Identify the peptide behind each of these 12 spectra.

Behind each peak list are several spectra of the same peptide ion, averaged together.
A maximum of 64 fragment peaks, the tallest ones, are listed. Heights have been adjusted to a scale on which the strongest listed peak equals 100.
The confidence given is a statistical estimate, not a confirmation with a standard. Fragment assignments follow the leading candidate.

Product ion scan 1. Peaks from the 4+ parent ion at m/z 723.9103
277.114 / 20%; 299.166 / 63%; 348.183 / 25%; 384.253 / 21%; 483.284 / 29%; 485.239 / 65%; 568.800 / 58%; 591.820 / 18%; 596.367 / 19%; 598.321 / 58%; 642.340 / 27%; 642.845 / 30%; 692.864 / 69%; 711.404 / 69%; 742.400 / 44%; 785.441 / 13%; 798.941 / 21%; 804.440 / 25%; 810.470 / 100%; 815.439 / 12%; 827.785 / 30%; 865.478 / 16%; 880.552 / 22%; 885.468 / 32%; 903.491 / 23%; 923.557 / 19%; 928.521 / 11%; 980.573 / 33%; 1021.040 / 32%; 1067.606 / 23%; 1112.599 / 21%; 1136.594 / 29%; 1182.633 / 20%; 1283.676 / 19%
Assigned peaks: 348.18 y_3, 485.24 y_4, 598.32 y_5, 711.40 y_6, 810.47 y_7, 923.56 y_8, 980.57 y_9, 1067.61 y_10, 1182.63 y_11, 591.82 y_11++, 1283.68 y_12, 642.34 y_12++, 692.86 y_13++, 742.40 y_14++, 798.94 y_15++, 1021.04 y_19++, 827.79 y_23+++, 865.48 y_24+++, 903.49 y_25+++, 299.17 b_3, 483.28 b_5, 596.37 b_6, 277.11 int. EF, 642.85 y_12++ M+1
First choice: ALNLALQKPEFALVTTDSGIVLLHNSK (prob. 99%)
Theoretical neutral mass: 2891.6120 Da
Intensity explained: 78%

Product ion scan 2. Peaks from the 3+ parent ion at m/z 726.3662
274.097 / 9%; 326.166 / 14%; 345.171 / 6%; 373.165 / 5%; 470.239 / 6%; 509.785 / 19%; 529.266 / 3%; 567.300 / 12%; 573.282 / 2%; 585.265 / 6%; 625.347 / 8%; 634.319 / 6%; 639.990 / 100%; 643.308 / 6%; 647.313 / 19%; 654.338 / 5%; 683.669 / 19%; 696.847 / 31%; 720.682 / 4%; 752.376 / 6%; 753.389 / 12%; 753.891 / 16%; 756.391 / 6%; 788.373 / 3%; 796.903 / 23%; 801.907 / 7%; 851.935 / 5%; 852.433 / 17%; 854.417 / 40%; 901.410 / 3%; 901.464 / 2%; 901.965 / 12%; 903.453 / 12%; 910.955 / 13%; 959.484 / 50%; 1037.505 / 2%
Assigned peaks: 509.79 y_9++, 567.30 y_10++, 647.31 y_11++, 696.85 y_12++, 753.39 y_13++, 796.90 y_14++, 854.42 y_15++, 910.96 y_16++, 959.48 y_17++, 639.99 y_17+++, 683.67 y_18+++, 470.24 b_5, 585.27 b_6, 720.68 precursor-NH3+++, 326.17 int. PLD, 625.35 int. PLDSLV, 753.89 y_13++ M+1
First choice: AGMPLDSLVC(cam)N(deam)AAIYRPTAR (prob. 90%)
Theoretical neutral mass: 2176.0769 Da
Intensity explained: 77%

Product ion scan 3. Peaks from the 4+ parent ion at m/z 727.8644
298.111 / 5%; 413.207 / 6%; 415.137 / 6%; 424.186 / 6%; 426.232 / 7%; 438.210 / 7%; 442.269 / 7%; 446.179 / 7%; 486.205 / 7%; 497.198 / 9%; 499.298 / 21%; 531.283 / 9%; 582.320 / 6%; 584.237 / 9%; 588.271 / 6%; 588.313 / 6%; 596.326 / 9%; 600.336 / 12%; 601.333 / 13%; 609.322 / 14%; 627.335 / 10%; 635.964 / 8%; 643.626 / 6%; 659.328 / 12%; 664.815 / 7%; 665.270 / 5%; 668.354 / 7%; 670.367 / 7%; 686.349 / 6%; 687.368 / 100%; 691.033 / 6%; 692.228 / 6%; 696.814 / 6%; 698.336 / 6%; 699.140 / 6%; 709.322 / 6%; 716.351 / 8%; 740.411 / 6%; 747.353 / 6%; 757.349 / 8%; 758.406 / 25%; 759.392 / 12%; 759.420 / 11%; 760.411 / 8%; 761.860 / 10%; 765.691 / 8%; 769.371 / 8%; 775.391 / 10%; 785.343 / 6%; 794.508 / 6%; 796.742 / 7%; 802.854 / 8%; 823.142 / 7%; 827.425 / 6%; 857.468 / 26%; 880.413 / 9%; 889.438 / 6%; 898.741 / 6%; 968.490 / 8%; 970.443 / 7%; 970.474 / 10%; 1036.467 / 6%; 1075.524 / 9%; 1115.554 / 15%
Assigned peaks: 442.27 y_4, 600.34 y_6, 687.37 y_7, 758.41 y_8, 857.47 y_9, 1115.55 y_11, 413.21 b_6, 627.34 b_8, 1075.52 b_12, 582.32 y_6-H2O, 968.49 y_10-H2O, 609.32 b_8-H2O, 759.42 y_8 M+1, 760.41 y_8 M+2
First choice: AAAAAGTIM(ox)TLSSWATSSVEEVASTGPGIR (prob. 90%)
Theoretical neutral mass: 2907.4284 Da
Intensity explained: 40%
Protein match: Glycolate oxidase 1 (GO1, A0A3L6E0R4)

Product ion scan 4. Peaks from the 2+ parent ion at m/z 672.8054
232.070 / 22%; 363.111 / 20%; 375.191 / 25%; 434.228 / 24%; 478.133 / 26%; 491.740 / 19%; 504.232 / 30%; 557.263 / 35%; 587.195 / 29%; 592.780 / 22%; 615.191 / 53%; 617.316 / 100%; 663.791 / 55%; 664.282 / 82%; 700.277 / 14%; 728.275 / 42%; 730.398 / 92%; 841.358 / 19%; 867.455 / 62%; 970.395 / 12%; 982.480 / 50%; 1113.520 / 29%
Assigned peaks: 375.19 y_3, 504.23 y_4, 617.32 y_5, 730.40 y_6, 867.46 y_7, 434.23 y_7++, 982.48 y_8, 491.74 y_8++, 1113.52 y_9, 557.26 y_9++, 592.78 y_10++, 232.07 b_2, 363.11 b_3, 478.13 b_4, 615.19 b_5, 728.28 b_6, 841.36 b_7, 970.40 b_8, 587.20 a_5, 700.28 a_6, 663.79 precursor-H2O++, 664.28 precursor-NH3++
First choice: C(cam)AMDHILEAER (prob. 99%)
Theoretical neutral mass: 1343.5962 Da
Intensity explained: 100%

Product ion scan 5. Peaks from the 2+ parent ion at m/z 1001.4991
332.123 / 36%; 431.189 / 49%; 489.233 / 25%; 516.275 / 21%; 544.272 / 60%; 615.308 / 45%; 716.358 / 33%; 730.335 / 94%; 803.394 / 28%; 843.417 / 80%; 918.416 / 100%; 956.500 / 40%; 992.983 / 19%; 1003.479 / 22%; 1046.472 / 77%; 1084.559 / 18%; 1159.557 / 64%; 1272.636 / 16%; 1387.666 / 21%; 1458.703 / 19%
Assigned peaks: 489.23 y_4, 716.36 y_6, 803.39 y_7, 918.42 y_8, 1046.47 y_9, 1159.56 y_10, 1272.64 y_11, 1387.67 y_12, 1458.70 y_13, 332.12 b_3, 431.19 b_4, 544.27 b_5, 615.31 b_6, 730.34 b_7, 843.42 b_8, 956.50 b_9, 1084.56 b_10, 516.28 a_5
First choice: AMEVLADILQN(deam)SNLDQAR (prob. 98%)
Theoretical neutral mass: 2000.9837 Da
Intensity explained: 95%

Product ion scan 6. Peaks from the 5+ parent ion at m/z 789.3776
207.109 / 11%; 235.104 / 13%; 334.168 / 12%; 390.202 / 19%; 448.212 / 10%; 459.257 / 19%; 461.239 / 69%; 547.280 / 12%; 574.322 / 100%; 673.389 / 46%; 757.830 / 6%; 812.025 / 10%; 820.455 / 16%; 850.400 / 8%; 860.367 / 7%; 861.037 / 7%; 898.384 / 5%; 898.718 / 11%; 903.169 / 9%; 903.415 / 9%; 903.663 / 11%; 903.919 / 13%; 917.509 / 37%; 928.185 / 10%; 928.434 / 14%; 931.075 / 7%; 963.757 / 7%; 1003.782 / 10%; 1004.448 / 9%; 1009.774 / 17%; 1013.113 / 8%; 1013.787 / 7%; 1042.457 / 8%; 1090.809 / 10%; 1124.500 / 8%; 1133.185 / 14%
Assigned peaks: 390.20 y_3, 461.24 y_4, 574.32 y_5, 673.39 y_6, 820.46 y_7, 917.51 y_8, 459.26 y_8++, 235.10 b_2, 334.17 b_3, 448.21 b_4, 547.28 b_5, 1090.81 b_27+++, 207.11 a_2
First choice: AYVNVNDYC(cam)WHQGISHWLNTHAVMEPFVIATNR (prob. 90%)
Theoretical neutral mass: 3941.8519 Da
Intensity explained: 63%

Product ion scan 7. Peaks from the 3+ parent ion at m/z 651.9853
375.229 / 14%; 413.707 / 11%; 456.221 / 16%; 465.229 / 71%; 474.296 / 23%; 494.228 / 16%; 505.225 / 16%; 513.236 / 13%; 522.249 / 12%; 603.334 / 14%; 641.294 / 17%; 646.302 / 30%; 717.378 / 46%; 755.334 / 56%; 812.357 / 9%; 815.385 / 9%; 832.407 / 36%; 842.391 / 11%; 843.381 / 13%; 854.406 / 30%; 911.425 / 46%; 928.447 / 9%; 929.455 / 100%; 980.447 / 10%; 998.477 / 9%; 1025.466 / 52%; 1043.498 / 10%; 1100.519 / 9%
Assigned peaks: 375.23 y_3, 474.30 y_4, 603.33 y_5, 717.38 y_6, 832.41 y_7, 929.46 y_8, 465.23 y_8++, 1043.50 y_9, 522.25 y_9++, 1100.52 y_10, 494.23 b_5, 641.29 b_6, 755.33 b_7, 854.41 b_8, 911.43 b_9, 1025.47 b_10, 513.24 b_10++, 815.39 y_7-NH3, 646.30 precursor-NH3+++
First choice: AN(deam)GHIFNVGNPDNEVTVR (prob. 99%)
Theoretical neutral mass: 1952.9341 Da
Intensity explained: 85%

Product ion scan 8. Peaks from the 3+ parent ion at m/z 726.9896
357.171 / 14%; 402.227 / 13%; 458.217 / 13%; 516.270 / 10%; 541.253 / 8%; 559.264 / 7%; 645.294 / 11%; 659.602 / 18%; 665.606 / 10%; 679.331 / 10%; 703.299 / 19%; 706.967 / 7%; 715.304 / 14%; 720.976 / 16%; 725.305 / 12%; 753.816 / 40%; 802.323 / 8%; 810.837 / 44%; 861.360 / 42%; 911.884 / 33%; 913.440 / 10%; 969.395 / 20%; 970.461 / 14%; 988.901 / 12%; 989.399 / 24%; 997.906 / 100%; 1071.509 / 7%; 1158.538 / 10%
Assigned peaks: 402.23 y_4, 516.27 y_5, 679.33 y_6, 913.44 y_8, 970.46 y_9, 1071.51 y_10, 1158.54 y_11, 645.29 y_12++, 725.31 y_13++, 753.82 y_14++, 810.84 y_15++, 861.36 y_16++, 911.88 y_17++, 969.40 y_18++, 997.91 y_19++, 665.61 y_19+++, 703.30 y_20+++, 357.17 b_4, 458.22 b_5, 559.26 b_6, 802.32 y_15-NH3++, 988.90 y_19-H2O++, 989.40 y_19-NH3++, 541.25 b_6-H2O, 720.98 precursor-H2O+++
First choice: ALGDTTNGC(cam)MSTGPHYNPASK (prob. 99%)
Theoretical neutral mass: 2177.9470 Da
Intensity explained: 93%

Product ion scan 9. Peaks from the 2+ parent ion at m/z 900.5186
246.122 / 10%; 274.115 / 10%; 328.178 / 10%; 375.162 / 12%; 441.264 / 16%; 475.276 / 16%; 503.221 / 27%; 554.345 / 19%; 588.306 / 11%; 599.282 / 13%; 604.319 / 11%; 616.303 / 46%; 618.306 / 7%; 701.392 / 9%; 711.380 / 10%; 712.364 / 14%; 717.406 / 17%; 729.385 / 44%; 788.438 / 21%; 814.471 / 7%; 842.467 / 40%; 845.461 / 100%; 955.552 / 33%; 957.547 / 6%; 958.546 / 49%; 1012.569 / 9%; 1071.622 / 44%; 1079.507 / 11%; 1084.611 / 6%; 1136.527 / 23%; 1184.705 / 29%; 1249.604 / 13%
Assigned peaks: 475.28 y_4, 604.32 y_5, 717.41 y_6, 788.44 y_7, 845.46 y_8, 958.55 y_9, 1071.62 y_10, 1184.71 y_11, 274.12 b_2, 375.16 b_3, 503.22 b_4, 616.30 b_5, 729.39 b_6, 842.47 b_7, 955.55 b_8, 1012.57 b_9, 599.28 b_5-NH3, 711.38 b_6-H2O, 712.36 b_6-NH3, 246.12 a_2, 588.31 a_5, 701.39 a_6, 814.47 a_7
First choice: C(cam)ITQLLLLGAIESIQK (prob. 99%)
Theoretical neutral mass: 1799.0227 Da
Intensity explained: 84%

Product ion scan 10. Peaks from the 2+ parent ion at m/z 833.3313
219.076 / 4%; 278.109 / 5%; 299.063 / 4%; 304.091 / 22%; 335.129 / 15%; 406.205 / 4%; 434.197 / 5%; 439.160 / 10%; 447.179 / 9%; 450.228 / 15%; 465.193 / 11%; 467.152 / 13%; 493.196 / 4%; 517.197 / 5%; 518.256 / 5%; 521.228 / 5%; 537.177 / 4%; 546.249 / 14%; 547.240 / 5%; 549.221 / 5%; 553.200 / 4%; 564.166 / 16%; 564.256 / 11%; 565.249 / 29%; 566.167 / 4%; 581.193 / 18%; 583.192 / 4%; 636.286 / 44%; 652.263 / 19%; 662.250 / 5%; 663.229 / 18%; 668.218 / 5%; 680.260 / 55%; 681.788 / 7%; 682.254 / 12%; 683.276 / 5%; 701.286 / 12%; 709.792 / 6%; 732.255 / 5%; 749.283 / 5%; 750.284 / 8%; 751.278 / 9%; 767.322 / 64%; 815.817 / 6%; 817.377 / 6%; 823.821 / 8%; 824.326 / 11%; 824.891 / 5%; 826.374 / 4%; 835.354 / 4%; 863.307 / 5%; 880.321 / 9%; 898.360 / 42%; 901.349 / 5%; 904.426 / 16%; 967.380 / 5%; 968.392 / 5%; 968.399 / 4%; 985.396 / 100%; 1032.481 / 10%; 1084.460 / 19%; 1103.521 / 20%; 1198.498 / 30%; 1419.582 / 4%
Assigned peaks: 450.23 y_4, 565.25 y_5, 636.29 y_6, 767.32 y_7, 898.36 y_8, 985.40 y_9, 493.20 y_9++, 1084.46 y_10, 681.79 y_12++, 1419.58 y_13, 304.09 b_3, 467.15 b_4, 547.24 y_5-H2O, 967.38 y_9-H2O, 701.29 y_13-H2O++, 564.17 b_5-H2O, 663.23 b_6-H2O, 219.08 a_2, 439.16 a_4, 824.33 precursor-H2O++, 465.19 int. YN(deam)VS, 968.39 y_9-H2O M+1, 968.40 y_9-H2O M+1
First choice: DMGYN(deam)VSMMADSTSR (prob. 99%)
Theoretical neutral mass: 1664.6480 Da
Intensity explained: 55%
Protein match: V-type proton ATPase catalytic subunit A (P49087)

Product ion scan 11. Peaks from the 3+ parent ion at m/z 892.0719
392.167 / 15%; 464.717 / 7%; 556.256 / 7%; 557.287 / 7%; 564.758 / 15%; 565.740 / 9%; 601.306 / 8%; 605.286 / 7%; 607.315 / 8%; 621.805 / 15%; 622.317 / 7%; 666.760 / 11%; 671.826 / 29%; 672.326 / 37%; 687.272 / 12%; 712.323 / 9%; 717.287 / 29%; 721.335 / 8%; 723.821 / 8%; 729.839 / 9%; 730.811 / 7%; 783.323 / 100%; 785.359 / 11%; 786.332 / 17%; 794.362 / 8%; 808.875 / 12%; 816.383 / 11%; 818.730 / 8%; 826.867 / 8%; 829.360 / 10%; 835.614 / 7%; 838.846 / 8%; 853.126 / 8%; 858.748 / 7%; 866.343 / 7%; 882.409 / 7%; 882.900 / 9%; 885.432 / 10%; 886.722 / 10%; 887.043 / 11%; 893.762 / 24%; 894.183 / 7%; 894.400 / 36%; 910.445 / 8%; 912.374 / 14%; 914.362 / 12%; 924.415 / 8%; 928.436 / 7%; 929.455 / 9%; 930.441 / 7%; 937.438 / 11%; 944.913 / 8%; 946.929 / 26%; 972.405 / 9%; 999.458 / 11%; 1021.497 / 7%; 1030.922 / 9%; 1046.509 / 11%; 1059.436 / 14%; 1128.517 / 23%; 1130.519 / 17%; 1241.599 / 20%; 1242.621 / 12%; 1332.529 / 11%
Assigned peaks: 783.32 y_7, 392.17 y_7++, 912.37 y_8, 1059.44 y_9, 565.74 y_10++, 1332.53 y_12, 666.76 y_12++, 717.29 y_13++, 829.36 b_7, 928.44 b_8, 464.72 b_8++, 999.46 b_9, 1128.52 b_10, 564.76 b_10++, 1241.60 b_11, 671.83 b_12++, 910.45 b_8-H2O, 556.26 b_10-NH3++, 937.44 b_17-H2O++, 672.33 b_12++ M+1, 1242.62 b_11 M+1
First choice: AYHEQLSVAEITN(deam)SAFEPSSM(ox)M(ox)AK (prob. 90%)
Theoretical neutral mass: 2673.1938 Da
Intensity explained: 47%

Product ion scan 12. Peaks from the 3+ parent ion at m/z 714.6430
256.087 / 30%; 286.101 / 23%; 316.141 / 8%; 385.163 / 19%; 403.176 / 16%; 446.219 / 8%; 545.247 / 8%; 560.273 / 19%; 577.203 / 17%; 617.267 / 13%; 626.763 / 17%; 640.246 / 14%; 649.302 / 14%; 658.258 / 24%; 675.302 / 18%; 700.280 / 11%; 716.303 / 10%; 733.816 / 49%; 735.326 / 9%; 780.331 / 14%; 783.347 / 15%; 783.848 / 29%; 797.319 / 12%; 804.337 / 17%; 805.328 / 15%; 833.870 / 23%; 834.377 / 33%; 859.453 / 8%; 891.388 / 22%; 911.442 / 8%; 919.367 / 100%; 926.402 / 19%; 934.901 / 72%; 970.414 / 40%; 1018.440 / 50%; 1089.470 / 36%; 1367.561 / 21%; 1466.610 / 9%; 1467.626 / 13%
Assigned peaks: 560.27 y_4, 675.30 y_5, 804.34 y_6, 919.37 y_7, 1018.44 y_8, 1089.47 y_9, 545.25 y_9++, 626.76 y_10++, 1367.56 y_11, 1466.61 y_12, 733.82 y_12++, 783.35 y_13++, 833.87 y_14++, 891.39 y_15++, 934.90 y_16++, 970.41 y_17++, 577.20 b_6, 926.40 y_16-NH3++, 256.09 b_3-H2O, 658.26 b_7-H2O, 316.14 int. DTV, 403.18 int. SDTV, 805.33 y_6 M+1, 834.38 y_14++ M+1, 1467.63 y_12 M+1
First choice: DSASDTVVDYAVDEDEFHK (prob. 99%)
Theoretical neutral mass: 2140.9073 Da
Intensity explained: 78%

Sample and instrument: Sample species: Zea mays. Fragmentation | CID.